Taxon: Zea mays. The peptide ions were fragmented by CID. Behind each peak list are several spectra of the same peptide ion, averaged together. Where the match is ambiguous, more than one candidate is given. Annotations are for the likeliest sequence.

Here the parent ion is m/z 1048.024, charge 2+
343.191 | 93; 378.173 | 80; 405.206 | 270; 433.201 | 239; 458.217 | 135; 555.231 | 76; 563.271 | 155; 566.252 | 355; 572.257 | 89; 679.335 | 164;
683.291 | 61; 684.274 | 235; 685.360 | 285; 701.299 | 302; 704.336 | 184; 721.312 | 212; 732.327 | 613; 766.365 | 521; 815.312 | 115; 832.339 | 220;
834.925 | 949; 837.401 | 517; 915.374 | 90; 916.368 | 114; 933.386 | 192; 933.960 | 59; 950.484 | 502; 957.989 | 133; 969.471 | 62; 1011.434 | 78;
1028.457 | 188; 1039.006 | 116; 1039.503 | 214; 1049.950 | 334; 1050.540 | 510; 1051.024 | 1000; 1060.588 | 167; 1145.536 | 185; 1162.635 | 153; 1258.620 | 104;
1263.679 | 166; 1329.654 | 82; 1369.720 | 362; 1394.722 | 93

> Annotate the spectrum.
378.173 is y3 | 566.252 is y5 | 679.335 is y6 | 766.365 is y7 | 837.401 is y8 | 950.484 is y9 | 1162.635 is y11 | 1263.679 is y12 | 1394.722 is y13 | 343.191 is b4 | 458.217 is b5 | 572.257 is b6 | 701.299 is b7 | 832.339 is b8 | 933.386 is b9 | 1145.536 is b11 | 1258.620 is b12 | 1329.654 is b13 | 555.231 is b6-NH3 | 683.291 is b7-H2O | 684.274 is b7-NH3 | 815.312 is b8-NH3 | 915.374 is b9-H2O | 1028.457 is b10-H2O | 1039.006 is precursor-H2O++ | 1039.503 is precursor-NH3++

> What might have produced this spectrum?
TGAIDNEMTIVLASISTAC(cam)K
ID confidence: almost certain

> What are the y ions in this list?
y3, y5, y6, y7, y8, y9, y11, y12 and y13.